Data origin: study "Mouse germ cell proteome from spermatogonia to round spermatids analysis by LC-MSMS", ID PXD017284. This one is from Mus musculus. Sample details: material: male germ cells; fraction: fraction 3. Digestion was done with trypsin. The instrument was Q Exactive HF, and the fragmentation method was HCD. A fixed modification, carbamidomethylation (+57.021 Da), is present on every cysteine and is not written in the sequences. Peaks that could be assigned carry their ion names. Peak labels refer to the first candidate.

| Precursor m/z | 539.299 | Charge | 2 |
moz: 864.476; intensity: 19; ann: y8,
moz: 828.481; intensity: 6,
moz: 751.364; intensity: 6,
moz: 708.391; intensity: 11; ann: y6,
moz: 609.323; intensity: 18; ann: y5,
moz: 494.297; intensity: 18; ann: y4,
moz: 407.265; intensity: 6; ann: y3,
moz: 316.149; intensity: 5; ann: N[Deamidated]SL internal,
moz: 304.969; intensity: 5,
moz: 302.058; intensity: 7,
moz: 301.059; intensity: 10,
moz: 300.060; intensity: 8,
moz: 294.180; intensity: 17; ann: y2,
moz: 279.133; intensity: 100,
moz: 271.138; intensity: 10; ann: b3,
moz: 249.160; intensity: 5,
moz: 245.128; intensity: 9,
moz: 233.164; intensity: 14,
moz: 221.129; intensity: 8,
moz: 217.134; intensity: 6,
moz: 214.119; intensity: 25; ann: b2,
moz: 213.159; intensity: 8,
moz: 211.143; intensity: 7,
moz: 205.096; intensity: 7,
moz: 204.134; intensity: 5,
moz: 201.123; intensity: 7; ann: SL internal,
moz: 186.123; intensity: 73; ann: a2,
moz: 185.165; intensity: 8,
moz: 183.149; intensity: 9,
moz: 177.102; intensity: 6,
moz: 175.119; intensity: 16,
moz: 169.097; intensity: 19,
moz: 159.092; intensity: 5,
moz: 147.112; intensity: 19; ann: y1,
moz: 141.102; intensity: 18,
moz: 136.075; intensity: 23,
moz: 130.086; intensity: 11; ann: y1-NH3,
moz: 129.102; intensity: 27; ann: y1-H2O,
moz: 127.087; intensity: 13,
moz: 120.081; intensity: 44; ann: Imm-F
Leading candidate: NVGVVN[Deamidated]SLFK
Estimated probability: 0.99
Mods: deamidation on N6
Molecular formula: C49H80N12O15
Share of listed intensity explained: 48%
Backbone bonds with an ion: 8 of 9
Species: Mus musculus
Order not shown by the fragments: N1-V2